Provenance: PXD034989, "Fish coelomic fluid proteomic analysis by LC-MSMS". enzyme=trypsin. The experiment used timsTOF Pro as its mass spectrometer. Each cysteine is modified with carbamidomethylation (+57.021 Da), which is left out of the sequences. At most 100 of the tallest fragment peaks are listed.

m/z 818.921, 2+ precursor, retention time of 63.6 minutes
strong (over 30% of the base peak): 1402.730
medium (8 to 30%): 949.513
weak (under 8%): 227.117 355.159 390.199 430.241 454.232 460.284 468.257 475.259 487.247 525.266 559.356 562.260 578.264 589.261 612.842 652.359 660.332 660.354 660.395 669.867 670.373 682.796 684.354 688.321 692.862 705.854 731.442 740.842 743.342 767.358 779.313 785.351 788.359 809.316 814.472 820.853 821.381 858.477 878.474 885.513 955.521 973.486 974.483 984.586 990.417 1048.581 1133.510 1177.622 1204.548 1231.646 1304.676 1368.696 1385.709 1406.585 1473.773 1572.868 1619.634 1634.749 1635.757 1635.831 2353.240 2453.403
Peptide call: YAPQEVAM(ox)ATVTALR (0.99)
Modified residues: oxidation on M8 | Elemental formula: C71H117N19O23S | Theoretical neutral mass: 1635.8290 Da | Bond coverage: 10 of 14 | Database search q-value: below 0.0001 | Observed mass: 1635.827 Da | Stretches of unproven order: P3-Q4, T12-R15
What each peak is: internal-PQE (355.159) | internal-PQEV (454.232) | y4 (460.284) | y9++ (475.259) | internal-PQEVA (525.266) | y5 (559.356) | b5 (589.261) | a6 (660.332) | y6 (660.395) | b6 (688.321) | y13-H2O++ (692.862) | y7 (731.442) | y8-CH4SO (814.472) | y8 (878.474) | y9-CH4SO (885.513) | y9 (949.513) | y10-CH4SO (984.586) | y10 (1048.581) | y11 (1177.622) | y13-NH3 (1385.709) | y13 (1402.730) | y14 (1473.773)